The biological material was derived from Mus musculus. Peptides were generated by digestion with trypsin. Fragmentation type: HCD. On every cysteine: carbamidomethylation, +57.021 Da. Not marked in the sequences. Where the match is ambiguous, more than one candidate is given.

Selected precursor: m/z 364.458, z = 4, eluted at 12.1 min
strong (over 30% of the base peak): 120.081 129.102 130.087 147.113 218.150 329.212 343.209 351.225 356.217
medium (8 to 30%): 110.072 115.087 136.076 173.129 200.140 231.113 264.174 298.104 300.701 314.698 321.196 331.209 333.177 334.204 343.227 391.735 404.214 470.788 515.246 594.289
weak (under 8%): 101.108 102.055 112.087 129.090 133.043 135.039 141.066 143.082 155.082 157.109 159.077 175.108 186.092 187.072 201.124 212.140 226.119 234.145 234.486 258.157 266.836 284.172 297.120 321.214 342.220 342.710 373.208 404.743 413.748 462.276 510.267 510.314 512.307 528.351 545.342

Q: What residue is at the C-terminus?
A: The residue is lysine (K).

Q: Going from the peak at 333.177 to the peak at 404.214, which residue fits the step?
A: The gap comes to 71.037. The residue that fits is alanine (A), residue mass 71.037.

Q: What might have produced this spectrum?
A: {"RTLRTTPPQADAK": "almost certain"}

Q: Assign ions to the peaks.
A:
101.108	immonium K
112.087	immonium R-NH3
129.102	y1-H2O
130.087	y1-NH3
147.113	y1
200.140	y2-H2O
201.124	y2-NH3
218.150	y2
258.157	b2
264.174	b4(2+)
314.698	b5(2+)
333.177	y3
356.217	b6-H2O(2+)
404.214	y4
404.743	b7-H2O(2+)
413.748	b7(2+)
462.276	b8(2+)
510.314	b4-NH3
515.246	y5-NH3

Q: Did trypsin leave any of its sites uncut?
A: 2 altogether: after R1 and R4.

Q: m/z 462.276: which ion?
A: That peak, m/z 462.276, is b8(2+): the first 8 residues (RTLRTTPP), charge 2+.